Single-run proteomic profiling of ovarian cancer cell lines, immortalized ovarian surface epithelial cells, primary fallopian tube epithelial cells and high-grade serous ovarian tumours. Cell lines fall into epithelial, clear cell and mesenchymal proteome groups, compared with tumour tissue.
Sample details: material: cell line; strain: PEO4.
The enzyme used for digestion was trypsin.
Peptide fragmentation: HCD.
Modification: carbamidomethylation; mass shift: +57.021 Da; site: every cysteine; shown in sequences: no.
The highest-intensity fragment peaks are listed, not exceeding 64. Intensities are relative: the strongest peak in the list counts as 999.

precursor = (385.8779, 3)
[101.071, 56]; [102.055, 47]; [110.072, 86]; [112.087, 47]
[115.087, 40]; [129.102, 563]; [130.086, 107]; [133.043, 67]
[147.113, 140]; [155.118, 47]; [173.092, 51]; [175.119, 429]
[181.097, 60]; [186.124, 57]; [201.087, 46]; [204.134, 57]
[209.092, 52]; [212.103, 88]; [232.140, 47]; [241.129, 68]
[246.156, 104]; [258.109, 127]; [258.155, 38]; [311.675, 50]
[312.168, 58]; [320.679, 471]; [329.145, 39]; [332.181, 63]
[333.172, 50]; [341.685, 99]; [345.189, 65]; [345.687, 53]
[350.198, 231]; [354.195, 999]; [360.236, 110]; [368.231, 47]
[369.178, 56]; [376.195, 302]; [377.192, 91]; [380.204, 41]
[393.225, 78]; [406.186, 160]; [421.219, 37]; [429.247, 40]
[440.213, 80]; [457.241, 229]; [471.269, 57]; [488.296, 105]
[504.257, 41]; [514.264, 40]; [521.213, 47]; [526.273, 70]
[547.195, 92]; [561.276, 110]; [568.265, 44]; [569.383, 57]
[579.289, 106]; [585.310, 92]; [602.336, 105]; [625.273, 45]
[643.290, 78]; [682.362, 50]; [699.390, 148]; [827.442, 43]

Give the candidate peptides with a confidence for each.
KAEGAPNQGRK (confidence 0.99)

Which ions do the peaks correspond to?
129.10 y1-H2O; 350.20 y6++; 457.24 b5; 699.39 y6; 147.11 y1; 258.11 int AEG; 360.24 y3; 130.09 y1-NH3; 602.34 y5; 488.30 y4; 341.69 y6-NH3++; 585.31 y5-NH3; 440.21 b5-NH3; 471.27 y4-NH3; 101.07 imm. Q; 369.18 b4-NH3; 682.36 y6-NH3; 102.06 imm. E; 112.09 imm. R-NH3; 827.44 y8; 380.20 prec-NH3+++; 429.25 a5; 514.26 y10++; 329.15 int AEGA

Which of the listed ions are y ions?
y1, y3, y4, y5, y6, y8 and y10.

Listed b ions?
b5.

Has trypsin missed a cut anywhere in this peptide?
No cut occurred after K1 and R10, so the count is 2.